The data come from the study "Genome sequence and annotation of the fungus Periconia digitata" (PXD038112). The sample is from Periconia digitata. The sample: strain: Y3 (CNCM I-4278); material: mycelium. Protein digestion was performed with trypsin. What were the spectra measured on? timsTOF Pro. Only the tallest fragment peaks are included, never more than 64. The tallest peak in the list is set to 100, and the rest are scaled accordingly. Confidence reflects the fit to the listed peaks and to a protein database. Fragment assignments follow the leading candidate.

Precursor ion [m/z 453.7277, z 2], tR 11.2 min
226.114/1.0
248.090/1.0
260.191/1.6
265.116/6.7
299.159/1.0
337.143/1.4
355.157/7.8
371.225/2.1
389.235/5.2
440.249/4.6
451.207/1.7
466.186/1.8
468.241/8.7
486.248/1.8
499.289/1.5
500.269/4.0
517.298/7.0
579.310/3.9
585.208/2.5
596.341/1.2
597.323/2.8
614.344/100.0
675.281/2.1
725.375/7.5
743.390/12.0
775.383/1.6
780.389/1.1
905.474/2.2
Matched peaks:
- y3 +ELK, 389.235
- y4 +Q, 517.298
- y5 +P, 614.344
- y6 +E, 743.390
- y3-H2O, 371.225
- y4-H2O, 499.289
- y4-NH3, 500.269
- y5-H2O, 596.341
- y5-NH3, 597.323
- y6-H2O, 725.375
- a2, 265.116
Candidate peptides:
  YEPQELK - 99%
Elemental formula: C41H63N9O14
Bond coverage: 4 of 6
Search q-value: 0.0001
From protein: Extracellular serine-rich protein (PDIGIT_LOCUS4173, A0A9W4UA33)
Neutral mass: 905.441 Da
Residues whose order the peaks leave open: E5-K7